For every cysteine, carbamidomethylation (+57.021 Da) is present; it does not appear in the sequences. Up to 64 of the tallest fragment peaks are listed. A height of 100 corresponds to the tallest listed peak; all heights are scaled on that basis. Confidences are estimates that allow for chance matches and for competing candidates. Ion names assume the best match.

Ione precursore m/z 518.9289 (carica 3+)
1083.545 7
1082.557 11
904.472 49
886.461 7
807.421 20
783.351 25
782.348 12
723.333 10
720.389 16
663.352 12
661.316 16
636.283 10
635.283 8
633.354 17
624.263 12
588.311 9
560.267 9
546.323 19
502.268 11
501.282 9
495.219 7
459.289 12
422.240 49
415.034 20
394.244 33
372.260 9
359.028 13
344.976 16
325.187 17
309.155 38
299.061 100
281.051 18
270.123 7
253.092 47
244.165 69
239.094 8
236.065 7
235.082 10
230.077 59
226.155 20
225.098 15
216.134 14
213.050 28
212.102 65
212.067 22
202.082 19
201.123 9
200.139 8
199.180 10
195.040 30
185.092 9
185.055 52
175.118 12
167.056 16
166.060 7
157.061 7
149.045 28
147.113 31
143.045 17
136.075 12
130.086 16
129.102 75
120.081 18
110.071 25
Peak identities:
459.289 → y4
546.323 → y5 +S
633.354 → y6 +S
720.389 → y7 +S
807.421 → y8 +S
904.472 → y9 +P
663.352 → y13^2
230.077 → b2 +DN
661.316 → b13^2
216.134 → y2-H2O
886.461 → y9-H2O
212.067 → b2-H2O
213.050 → b2-NH3
202.082 → a2
309.155 → internal NPP
325.187 → internal PNI
422.240 → internal PPNI
ID: DNPPNIPSSSSKPKS (prob. 99%)
Formula: C65H107N19O25
Mass error: -2.4 ppm
Bonds covered: 8 of 14
Source protein: Mitochondrial inner membrane protein OXA1L (OXA1L, Q15070)
Measured neutral mass: 1553.765 Da
Specificity: one end was not made by the enzyme

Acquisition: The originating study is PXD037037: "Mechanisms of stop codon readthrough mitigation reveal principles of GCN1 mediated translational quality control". The study's record names Caenorhabditis elegans and Homo sapiens. Proteins were digested with trypsin. Spectra were acquired by HCD fragmentation; the instrument was Q Exactive HF.